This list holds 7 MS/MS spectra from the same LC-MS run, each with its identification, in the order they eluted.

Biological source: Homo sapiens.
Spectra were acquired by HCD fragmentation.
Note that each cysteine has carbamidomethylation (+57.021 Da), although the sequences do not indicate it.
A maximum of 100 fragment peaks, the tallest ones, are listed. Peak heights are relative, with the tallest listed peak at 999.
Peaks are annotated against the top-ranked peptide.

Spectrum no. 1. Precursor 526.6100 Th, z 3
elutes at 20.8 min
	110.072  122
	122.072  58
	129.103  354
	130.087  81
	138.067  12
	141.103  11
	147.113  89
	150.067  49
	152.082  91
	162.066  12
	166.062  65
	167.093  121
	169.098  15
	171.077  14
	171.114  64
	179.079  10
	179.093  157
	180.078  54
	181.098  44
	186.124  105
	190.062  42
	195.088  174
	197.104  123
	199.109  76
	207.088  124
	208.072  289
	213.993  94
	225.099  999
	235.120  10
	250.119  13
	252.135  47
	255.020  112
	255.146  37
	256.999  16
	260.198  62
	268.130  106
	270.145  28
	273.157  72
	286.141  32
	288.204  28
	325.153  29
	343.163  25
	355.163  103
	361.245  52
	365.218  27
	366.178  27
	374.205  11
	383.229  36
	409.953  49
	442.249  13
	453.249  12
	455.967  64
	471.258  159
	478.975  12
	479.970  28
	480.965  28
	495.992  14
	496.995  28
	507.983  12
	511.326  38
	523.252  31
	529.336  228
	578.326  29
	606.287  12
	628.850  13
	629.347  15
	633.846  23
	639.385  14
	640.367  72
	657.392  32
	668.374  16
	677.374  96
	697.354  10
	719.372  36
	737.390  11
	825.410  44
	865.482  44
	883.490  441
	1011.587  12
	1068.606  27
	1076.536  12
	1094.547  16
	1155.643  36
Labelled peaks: 147.113 y(1); 260.198 y(2); 361.245 y(3); 529.336 y(5); 657.392 y(6); 883.490 y(8); 442.249 y(8)^2+; 1011.587 y(9); 1068.606 y(10); 1155.643 y(11); 578.326 y(11)^2+; 628.850 y(12)^2+; 677.374 y(13)^2+; 225.099 b(2); 129.103 y(1)-H2O; 130.087 y(1)-NH3; 511.326 y(5)-H2O; 639.385 y(6)-H2O; 640.367 y(6)-NH3; 865.482 y(8)-H2O; 668.374 y(13)-H2O^2+; 737.390 y(14)-NH3^2+; 207.088 b(2)-H2O; 197.104 a(2); 141.103 internal PA-CO; 169.098 internal PA; 171.114 internal PT-CO; 181.098 internal PT-H2O; 186.124 internal GK; 199.109 internal PT; 235.120 internal HP; 252.135 internal PAT-H2O; 255.146 internal SGK-H2O; 268.130 internal PTS-H2O; 270.145 internal PAT; 273.157 internal SGK; 286.141 internal PTS; 343.163 internal PTSG; 355.163 internal PEQ; 374.205 internal TSGK; 383.229 internal PATL; 471.258 internal PTSGK; 523.252 internal PEQPA; 110.072 immonium H; 629.347 y(12)^2+ 13C
Interpretation: SHPTSGKPEQPATLK
Confidence: strong, 90%
PTMs: none | Chemical formula: C68H112N20O23 | Mass error: -8.1 ppm | Bond coverage: 11 of 14 | Protein match: E3 ubiquitin-protein ligase SH3RF2 (SH3RF2, Q8TEC5) | Measured neutral mass: 1576.808 Da

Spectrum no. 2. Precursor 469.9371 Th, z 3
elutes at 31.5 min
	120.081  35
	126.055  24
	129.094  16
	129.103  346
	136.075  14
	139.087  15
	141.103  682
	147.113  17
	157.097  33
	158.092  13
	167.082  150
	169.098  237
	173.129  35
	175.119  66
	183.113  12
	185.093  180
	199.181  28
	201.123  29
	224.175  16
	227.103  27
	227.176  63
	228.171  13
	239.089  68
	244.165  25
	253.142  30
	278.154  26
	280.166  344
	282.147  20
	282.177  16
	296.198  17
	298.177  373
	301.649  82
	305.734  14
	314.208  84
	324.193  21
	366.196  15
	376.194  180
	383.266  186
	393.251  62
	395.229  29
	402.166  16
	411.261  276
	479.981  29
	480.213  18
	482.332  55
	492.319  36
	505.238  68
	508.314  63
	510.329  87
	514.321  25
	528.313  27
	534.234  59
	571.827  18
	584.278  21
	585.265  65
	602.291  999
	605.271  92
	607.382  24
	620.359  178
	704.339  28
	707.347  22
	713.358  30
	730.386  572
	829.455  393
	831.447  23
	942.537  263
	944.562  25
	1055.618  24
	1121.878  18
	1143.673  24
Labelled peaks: 175.119 y(1); 376.194 y(3); 505.238 y(4); 602.291 y(5); 301.649 y(5)^2+; 730.386 y(6); 829.455 y(7); 942.537 y(8); 1055.618 y(9); 528.313 y(9)^2+; 571.827 y(10)^2+; 620.359 y(11)^2+; 169.098 b(2); 158.092 y(1)-NH3; 584.278 y(5)-H2O; 585.265 y(5)-NH3; 713.358 y(6)-NH3; 141.103 a(2); 157.097 internal PS-CO; 167.082 internal PS-H2O; 173.129 internal SI-CO; 183.113 internal SI-H2O; 185.093 internal PS; 199.181 internal IL-CO; 201.123 internal SI; 227.103 internal PE; 227.176 internal IL; 228.171 internal VK; 280.166 internal PSI-H2O; 282.147 internal PPS; 296.198 internal SIL-H2O; 298.177 internal PSI; 314.208 internal SIL; 395.229 internal PPSI; 411.261 internal PSIL; 508.314 internal PPSIL; 510.329 internal PSILV; 607.382 internal PPSILV
Interpretation: APPSILVKPENSR
Confidence: very strong, 99%
PTMs: none | Chemical formula: C62H106N18O19 | Mass error: +0.9 ppm | Bond coverage: 10 of 12 | Protein match: E3 ubiquitin-protein ligase SH3RF2 (SH3RF2, Q8TEC5) | Measured neutral mass: 1406.789 Da

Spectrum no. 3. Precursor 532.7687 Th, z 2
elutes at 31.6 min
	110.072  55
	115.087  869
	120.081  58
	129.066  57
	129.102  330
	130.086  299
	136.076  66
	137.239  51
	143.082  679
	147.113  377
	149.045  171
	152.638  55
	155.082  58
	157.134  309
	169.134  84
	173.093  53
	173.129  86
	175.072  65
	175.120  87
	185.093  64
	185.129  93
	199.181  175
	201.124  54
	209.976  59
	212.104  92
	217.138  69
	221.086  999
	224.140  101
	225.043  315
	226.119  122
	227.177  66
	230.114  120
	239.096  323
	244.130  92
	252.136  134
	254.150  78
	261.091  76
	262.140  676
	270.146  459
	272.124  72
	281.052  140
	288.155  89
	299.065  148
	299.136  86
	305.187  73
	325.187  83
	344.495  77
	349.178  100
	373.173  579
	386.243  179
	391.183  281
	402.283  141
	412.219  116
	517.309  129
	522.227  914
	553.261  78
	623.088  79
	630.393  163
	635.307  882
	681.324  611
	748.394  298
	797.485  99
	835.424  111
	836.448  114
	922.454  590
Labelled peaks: 147.113 y(1); 262.140 y(2); 391.183 y(3); 522.227 y(4); 635.307 y(5); 748.394 y(6); 835.424 y(7); 922.454 y(8); 143.082 b(2); 230.114 b(3); 129.102 y(1)-H2O; 130.086 y(1)-NH3; 244.130 y(2)-H2O; 373.173 y(3)-H2O; 212.104 b(3)-H2O; 299.136 b(4)-H2O; 412.219 b(5)-H2O; 115.087 a(2); 173.129 internal SL-CO; 175.072 internal SS; 199.181 internal LI-CO; 201.124 internal SL; 227.177 internal LI; 261.091 internal ME; 270.146 internal SSL-H2O; 288.155 internal SSL
Interpretation: AASSLIMEDK
Confidence: very strong, 99%
PTMs: none | Chemical formula: C44H77N11O17S | Mass error: +0.8 ppm | Bond coverage: 8 of 9 | Protein match: E3 ubiquitin-protein ligase SH3RF2 (SH3RF2, Q8TEC5) | Measured neutral mass: 1063.523 Da

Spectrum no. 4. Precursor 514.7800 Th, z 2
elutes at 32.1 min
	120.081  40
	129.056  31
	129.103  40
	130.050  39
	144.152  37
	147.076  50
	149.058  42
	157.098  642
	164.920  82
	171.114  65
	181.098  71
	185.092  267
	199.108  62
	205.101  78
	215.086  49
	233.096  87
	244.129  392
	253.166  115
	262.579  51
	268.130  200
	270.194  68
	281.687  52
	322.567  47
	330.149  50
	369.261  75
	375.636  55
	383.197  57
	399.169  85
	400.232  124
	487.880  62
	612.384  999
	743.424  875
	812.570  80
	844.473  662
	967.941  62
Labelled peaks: 147.076 y(1); 244.129 y(2); 400.232 y(3); 612.384 y(5); 743.424 y(6); 844.473 y(7); 185.092 b(2); 130.050 y(1)-NH3; 268.130 b(3)-H2O; 399.169 b(4)-H2O; 157.098 a(2); 171.114 internal PT-CO; 181.098 internal PT-H2O; 199.108 internal PT; 205.101 internal TM-CO; 215.086 internal TM-H2O; 233.096 internal TM; 270.194 internal LR; 330.149 internal PTM; 369.261 internal VLR
Interpretation: SPTMVLRPQ
Confidence: very strong, 99%
PTMs: none | Chemical formula: C44H77N13O13S | Mass error: -2.9 ppm | Bond coverage: 6 of 8 | Protein match: E3 ubiquitin-protein ligase SH3RF2 (SH3RF2, Q8TEC5) | Measured neutral mass: 1027.545 Da

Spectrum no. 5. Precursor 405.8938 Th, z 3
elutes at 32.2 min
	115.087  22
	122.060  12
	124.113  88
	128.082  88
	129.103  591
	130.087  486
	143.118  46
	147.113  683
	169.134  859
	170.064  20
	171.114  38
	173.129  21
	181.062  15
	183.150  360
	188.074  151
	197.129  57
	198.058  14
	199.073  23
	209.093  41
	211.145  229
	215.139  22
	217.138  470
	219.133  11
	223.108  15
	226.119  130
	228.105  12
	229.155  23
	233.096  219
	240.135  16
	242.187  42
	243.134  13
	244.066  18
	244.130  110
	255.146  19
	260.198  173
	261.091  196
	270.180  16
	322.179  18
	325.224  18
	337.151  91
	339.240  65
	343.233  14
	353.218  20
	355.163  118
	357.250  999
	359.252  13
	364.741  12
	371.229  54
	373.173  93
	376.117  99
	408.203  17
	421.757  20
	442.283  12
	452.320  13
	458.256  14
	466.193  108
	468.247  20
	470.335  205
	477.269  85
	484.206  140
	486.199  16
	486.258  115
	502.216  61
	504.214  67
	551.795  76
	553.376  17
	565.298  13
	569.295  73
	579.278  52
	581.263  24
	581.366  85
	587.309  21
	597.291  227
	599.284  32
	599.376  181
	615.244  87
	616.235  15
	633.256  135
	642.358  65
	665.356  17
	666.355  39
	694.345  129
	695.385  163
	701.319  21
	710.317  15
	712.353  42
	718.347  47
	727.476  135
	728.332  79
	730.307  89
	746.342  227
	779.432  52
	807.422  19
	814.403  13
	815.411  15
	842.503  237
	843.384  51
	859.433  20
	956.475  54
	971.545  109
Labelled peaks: 147.113 y(1); 260.198 y(2); 357.250 y(3); 470.335 y(4); 599.376 y(5); 727.476 y(6); 842.503 y(7); 421.757 y(7)^2+; 971.545 y(8); 551.795 y(9)^2+; 746.342 b(6); 859.433 b(7); 956.475 b(8); 129.103 y(1)-H2O; 130.087 y(1)-NH3; 242.187 y(2)-H2O; 339.240 y(3)-H2O; 581.366 y(5)-H2O; 477.269 y(8)-H2O^2+; 599.284 b(5)-H2O; 728.332 b(6)-H2O; 217.138 a(2); 718.347 a(6); 183.150 internal IP-CO; 211.145 internal IP; 215.139 internal EI-CO; 233.096 internal ME-CO; 243.134 internal EI; 244.130 internal DK; 261.091 internal ME; 353.218 internal KEI-H2O; 355.163 internal EDK-H2O; 371.229 internal KEI; 373.173 internal EDK; 376.117 internal MED; 486.258 internal DKEI; 502.216 internal EDKE; 504.214 internal MEDK
Interpretation: IMEDKEIPIK
Confidence: very strong, 99%
PTMs: none | Chemical formula: C54H94N12O17S | Mass error: +1.2 ppm | Bond coverage: 9 of 9 | Protein match: E3 ubiquitin-protein ligase SH3RF2 (SH3RF2, Q8TEC5) | Measured neutral mass: 1214.660 Da

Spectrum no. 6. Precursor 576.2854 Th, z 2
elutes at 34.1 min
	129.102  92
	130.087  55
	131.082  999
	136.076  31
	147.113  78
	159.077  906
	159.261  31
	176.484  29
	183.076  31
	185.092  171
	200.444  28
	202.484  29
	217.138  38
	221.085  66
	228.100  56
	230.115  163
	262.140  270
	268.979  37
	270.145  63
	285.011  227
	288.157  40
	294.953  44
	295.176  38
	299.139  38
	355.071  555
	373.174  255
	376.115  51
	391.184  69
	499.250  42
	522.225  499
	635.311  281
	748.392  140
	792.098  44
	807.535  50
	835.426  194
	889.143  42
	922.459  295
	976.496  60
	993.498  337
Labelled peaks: 147.113 y(1); 262.140 y(2); 391.184 y(3); 522.225 y(4); 635.311 y(5); 748.392 y(6); 835.426 y(7); 922.459 y(8); 993.498 y(9); 159.077 b(2); 230.115 b(3); 129.102 y(1)-H2O; 130.087 y(1)-NH3; 373.174 y(3)-H2O; 299.139 b(4)-H2O; 499.250 b(6)-H2O; 131.082 a(2); 270.145 internal SSL-H2O; 288.157 internal SSL; 376.115 internal MED
Interpretation: SAASSLIMEDK
Confidence: very strong, 99%
PTMs: none | Chemical formula: C47H82N12O19S | Mass error: +2.0 ppm | Bond coverage: 9 of 10 | Protein match: E3 ubiquitin-protein ligase SH3RF2 (SH3RF2, Q8TEC5) | Measured neutral mass: 1150.556 Da

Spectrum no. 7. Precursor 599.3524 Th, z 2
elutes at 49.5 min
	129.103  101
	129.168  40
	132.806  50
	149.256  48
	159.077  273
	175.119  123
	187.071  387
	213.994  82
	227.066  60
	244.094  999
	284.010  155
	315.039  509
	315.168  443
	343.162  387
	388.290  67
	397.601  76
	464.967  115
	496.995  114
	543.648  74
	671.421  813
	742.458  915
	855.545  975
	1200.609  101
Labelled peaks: 175.119 y(1); 671.421 y(6); 742.458 y(7); 855.545 y(8); 187.071 b(2); 244.094 b(3); 343.162 b(4); 159.077 a(2); 315.168 a(4)
Interpretation: DAGVIAGLNVLR
Confidence: strong, 90%
PTMs: none | Chemical formula: C52H92N16O16 | Mass error: +2.1 ppm | Bond coverage: 6 of 11 | Measured neutral mass: 1196.690 Da